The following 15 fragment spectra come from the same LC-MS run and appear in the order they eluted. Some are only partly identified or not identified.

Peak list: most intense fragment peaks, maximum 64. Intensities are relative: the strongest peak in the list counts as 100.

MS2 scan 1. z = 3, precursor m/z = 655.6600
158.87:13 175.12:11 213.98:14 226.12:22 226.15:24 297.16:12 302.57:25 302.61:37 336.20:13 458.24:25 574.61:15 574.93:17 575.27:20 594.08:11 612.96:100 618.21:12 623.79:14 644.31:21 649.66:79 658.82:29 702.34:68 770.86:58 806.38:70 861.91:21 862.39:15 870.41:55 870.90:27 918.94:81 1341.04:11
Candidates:
#1 KPQAHSASGADRGPQSQSR, 90%
What each peak is: 175.12 = y1 | 458.24 = y8²⁺ | 658.82 = y13²⁺ | 702.34 = y14²⁺ | 770.86 = y15²⁺ | 806.38 = y16²⁺ | 870.41 = y17²⁺ | 918.94 = y18²⁺ | 612.96 = y18³⁺ | 226.15 = b2 | 861.91 = y17-NH3²⁺ | 336.20 = b3-H2O | 623.79 = b13-NH3²⁺ | 649.66 = parent-H2O³⁺ | 226.12 = internal PQ | 297.16 = internal PQA

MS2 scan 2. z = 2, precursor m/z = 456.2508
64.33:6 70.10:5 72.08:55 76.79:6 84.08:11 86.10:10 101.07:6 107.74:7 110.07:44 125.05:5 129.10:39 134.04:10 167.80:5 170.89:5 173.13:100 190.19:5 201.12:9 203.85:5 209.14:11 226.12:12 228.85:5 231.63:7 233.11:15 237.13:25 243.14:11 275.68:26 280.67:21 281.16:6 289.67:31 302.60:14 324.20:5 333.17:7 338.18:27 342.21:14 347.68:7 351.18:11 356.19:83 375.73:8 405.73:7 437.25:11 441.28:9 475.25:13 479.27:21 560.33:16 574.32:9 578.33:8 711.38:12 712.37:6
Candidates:
#1 TVHAELGGK, 90%
What each peak is: 574.32 = y6 | 711.38 = y7 | 356.19 = y7²⁺ | 405.73 = y8²⁺ | 201.12 = b2 | 338.18 = b3 | 129.10 = y1-H2O | 243.14 = y3-H2O | 173.13 = a2 | 209.14 = internal VH-CO | 237.13 = internal VH | 72.08 = V immonium | 84.08 = K-NH3 immonium | 86.10 = L/I immonium | 110.07 = H immonium

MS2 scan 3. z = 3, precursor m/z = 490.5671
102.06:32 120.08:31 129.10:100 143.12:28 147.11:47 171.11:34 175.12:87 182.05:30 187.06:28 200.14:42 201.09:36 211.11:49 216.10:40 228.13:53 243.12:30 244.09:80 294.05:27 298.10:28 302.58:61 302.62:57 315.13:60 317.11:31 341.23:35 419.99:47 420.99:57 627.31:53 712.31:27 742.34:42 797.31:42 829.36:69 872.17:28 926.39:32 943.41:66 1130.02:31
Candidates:
#1 LNEAVNSDEDHVK, 99%
What each peak is: 147.11 = y1 | 627.31 = y5 | 742.34 = y6 | 829.36 = y7 | 943.41 = y8 | 228.13 = b2 | 129.10 = y1-H2O | 926.39 = y8-NH3 | 211.11 = b2-NH3 | 200.14 = a2 | 315.13 = internal NEA | 102.06 = E immonium

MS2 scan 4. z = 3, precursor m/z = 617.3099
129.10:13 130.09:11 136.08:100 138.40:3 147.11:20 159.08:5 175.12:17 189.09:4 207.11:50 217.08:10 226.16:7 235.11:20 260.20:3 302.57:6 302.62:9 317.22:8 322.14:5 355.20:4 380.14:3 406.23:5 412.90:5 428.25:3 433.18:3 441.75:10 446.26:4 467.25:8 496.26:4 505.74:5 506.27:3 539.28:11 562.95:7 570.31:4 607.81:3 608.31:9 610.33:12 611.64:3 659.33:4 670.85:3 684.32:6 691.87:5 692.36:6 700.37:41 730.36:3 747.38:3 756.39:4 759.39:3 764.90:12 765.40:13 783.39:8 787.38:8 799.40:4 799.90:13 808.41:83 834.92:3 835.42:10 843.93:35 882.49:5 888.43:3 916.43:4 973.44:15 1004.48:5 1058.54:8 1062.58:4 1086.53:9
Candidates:
#1 YASEYPKEHAELTRR, 99%
What each peak is: 175.12 = y1 | 882.49 = y7 | 441.75 = y7²⁺ | 506.27 = y8²⁺ | 570.31 = y9²⁺ | 700.37 = y11²⁺ | 764.90 = y12²⁺ | 808.41 = y13²⁺ | 539.28 = y13³⁺ | 843.93 = y14²⁺ | 562.95 = y14³⁺ | 235.11 = b2 | 322.14 = b3 | 610.33 = y10-NH3²⁺ | 691.87 = y11-NH3²⁺ | 756.39 = y12-NH3²⁺ | 799.40 = y13-H2O²⁺ | 799.90 = y13-NH3²⁺ | 834.92 = y14-H2O²⁺ | 835.42 = y14-NH3²⁺ | 433.18 = b4-H2O | 207.11 = a2 | 611.64 = parent-NH3³⁺ | 159.08 = internal AS | 189.09 = internal SE-CO | 217.08 = internal SE | 226.16 = internal PK | 355.20 = internal PKE | 380.14 = internal SEY | 136.08 = Y immonium | 765.40 = y12²⁺+i
Likely also present: RAGPNYQEGLK [z=2] - 147.11 = y1 | 260.20 = y2 | 317.22 = y3 | 446.26 = y4 | 496.26 = b5 | 659.33 = b6 | 787.38 = b7 | 916.43 = b8 | 1086.53 = b10

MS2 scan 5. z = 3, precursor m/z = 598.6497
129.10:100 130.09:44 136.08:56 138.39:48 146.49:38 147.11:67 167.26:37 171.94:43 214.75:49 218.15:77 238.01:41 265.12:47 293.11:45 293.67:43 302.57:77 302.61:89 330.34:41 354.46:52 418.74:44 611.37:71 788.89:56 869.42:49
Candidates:
#1 RPMIIVGSAAAEHQDAK, 90%
What each peak is: 147.11 = y1 | 218.15 = y2 | 869.42 = y8 | 611.37 = b5 | 788.89 = b15²⁺ | 129.10 = y1-H2O | 130.09 = y1-NH3 | 418.74 = b8-H2O²⁺

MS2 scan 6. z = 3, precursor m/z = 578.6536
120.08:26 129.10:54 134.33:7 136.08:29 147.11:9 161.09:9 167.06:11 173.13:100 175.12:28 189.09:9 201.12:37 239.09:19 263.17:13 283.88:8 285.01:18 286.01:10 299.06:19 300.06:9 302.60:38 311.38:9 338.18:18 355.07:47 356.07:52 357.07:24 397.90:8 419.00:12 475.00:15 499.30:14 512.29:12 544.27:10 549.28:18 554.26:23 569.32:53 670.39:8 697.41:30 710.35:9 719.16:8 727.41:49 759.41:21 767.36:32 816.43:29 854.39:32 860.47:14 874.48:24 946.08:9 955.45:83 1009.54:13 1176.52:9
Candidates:
#1 RAVATIDFYKGHTVR, 99%
What each peak is: 175.12 = y1 | 512.29 = y4 | 569.32 = y5 | 697.41 = y6 | 860.47 = y7 | 499.30 = b5 | 727.41 = b7 | 874.48 = b8 | 338.18 = internal HTV | 554.26 = internal DFYK | 120.08 = F immonium | 136.08 = Y immonium

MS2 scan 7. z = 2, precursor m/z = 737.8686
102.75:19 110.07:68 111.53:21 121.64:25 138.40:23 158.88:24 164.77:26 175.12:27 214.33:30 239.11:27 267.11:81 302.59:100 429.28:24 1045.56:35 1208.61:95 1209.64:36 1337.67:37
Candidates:
#1 HEYAQTATDVIAR, 90%
What each peak is: 175.12 = y1 | 1045.56 = y10 | 1208.61 = y11 | 1337.67 = y12 | 267.11 = b2 | 239.11 = a2 | 110.07 = H immonium

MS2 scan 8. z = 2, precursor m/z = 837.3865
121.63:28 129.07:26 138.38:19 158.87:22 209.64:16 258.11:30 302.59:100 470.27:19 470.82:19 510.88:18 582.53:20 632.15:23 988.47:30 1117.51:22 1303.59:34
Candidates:
#1 GAEIDAELQAEDEQR, 90%
What each peak is: 988.47 = y8 | 1117.51 = y9 | 1303.59 = y11 | 129.07 = b2 | 258.11 = b3

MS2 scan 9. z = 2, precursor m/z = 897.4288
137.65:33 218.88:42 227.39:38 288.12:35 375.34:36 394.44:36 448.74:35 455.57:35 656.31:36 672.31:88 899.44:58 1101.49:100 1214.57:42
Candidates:
#1 TLM(+15.99)FAISDGAVPNNDGR, 90%
What each peak is: 672.31 = y6 | 899.44 = y9 | 1101.49 = y11 | 1214.57 = y12

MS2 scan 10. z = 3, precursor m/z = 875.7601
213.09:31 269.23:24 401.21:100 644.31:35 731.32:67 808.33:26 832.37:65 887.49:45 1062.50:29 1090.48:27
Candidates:
#1 IKFPSTNVPDYTTTDLTSGADPER, 60%
What each peak is: 401.21 = y3 | 644.31 = y6 | 731.32 = y7 | 832.37 = y8 | 887.49 = b8 | 213.09 = internal PD

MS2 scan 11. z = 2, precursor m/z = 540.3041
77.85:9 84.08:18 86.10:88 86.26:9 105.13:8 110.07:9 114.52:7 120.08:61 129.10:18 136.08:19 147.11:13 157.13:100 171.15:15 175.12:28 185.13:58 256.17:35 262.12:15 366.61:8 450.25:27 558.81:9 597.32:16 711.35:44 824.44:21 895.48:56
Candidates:
#1 AIAINFGFAR, 99%
What each peak is: 175.12 = y1 | 450.25 = y4 | 597.32 = y5 | 824.44 = y7 | 895.48 = y8 | 185.13 = b2 | 256.17 = b3 | 157.13 = a2 | 262.12 = internal NF | 86.10 = L/I immonium | 120.08 = F immonium

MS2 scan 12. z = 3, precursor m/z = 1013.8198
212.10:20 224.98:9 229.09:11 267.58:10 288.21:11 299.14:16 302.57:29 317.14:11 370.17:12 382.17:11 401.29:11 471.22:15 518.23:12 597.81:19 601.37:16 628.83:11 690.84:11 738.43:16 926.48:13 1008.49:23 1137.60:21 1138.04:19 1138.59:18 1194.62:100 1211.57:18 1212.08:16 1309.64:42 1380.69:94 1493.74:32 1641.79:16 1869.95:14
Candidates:
#1 ASASATEFSTAFNNFIADGPNSTHAEIIR, 90%
What each peak is: 288.21 = y2 | 401.29 = y3 | 601.37 = y5 | 738.43 = y6 | 1137.60 = y10 | 1194.62 = y11 | 597.81 = y11²⁺ | 1309.64 = y12 | 1380.69 = y13 | 690.84 = y13²⁺ | 1493.74 = y14 | 1008.49 = y18²⁺ | 1138.04 = y21²⁺ | 317.14 = b4 | 212.10 = b3-H2O | 299.14 = b4-H2O | 370.17 = b5-H2O | 471.22 = b6-H2O | 229.09 = internal NN

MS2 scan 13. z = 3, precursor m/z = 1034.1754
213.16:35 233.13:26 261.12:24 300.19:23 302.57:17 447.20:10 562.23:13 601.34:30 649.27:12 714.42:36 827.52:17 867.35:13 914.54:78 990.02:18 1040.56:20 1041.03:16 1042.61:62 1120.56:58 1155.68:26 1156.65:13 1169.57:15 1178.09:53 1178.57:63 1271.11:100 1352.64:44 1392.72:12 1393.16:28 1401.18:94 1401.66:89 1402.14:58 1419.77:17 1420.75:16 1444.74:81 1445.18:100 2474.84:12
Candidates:
#1 LVSPYWDC(+57.02)TSSRNDTYIQSLLNQALR, 99%
What each peak is: 601.34 = y5 | 714.42 = y6 | 827.52 = y7 | 914.54 = y8 | 1042.61 = y9 | 1155.68 = y10 | 1419.77 = y12 | 990.02 = y17²⁺ | 1040.56 = y18²⁺ | 1120.56 = y19²⁺ | 1178.09 = y20²⁺ | 1271.11 = y21²⁺ | 1352.64 = y22²⁺ | 1401.18 = y23²⁺ | 213.16 = b2 | 300.19 = b3 | 1169.57 = y20-NH3²⁺ | 233.13 = internal PY-CO | 261.12 = internal PY | 447.20 = internal PYW | 562.23 = internal PYWD

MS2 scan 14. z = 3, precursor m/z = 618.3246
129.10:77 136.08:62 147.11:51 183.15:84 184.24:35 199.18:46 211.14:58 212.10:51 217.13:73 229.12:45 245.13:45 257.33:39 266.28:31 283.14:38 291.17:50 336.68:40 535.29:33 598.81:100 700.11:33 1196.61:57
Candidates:
#1 FPLLDAPNALEHMLSGK, 90%
What each peak is: 147.11 = y1 | 291.17 = y3 | 535.29 = y5 | 336.68 = y6²⁺ | 1196.61 = y11 | 598.81 = y11²⁺ | 245.13 = b2 | 129.10 = y1-H2O | 217.13 = a2 | 183.15 = internal PL-CO | 211.14 = internal PL | 212.10 = internal PN | 229.12 = internal LD | 283.14 = internal APN

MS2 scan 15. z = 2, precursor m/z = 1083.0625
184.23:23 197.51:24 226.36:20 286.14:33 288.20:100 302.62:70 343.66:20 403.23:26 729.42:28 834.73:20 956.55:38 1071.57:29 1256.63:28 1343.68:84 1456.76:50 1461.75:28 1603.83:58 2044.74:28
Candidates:
#1 GVEYIFLSNADNLGAVVDLR, 90%
What each peak is: 288.20 = y2 | 403.23 = y3 | 729.42 = y7 | 956.55 = y9 | 1071.57 = y10 | 1256.63 = y12 | 1343.68 = y13 | 1456.76 = y14 | 1603.83 = y15 | 286.14 = b3

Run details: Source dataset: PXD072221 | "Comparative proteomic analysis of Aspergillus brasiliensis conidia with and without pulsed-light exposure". The sample comes from Aspergillus brasiliensis CBS 101740. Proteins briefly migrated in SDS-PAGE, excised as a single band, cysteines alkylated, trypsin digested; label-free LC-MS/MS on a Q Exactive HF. Recorded for this sample: strain: CBS 101740; material: conidia; treatment: untreated control; dose: 0 J/cm2. Protease used: trypsin. Analysis was carried out on Q Exactive HF.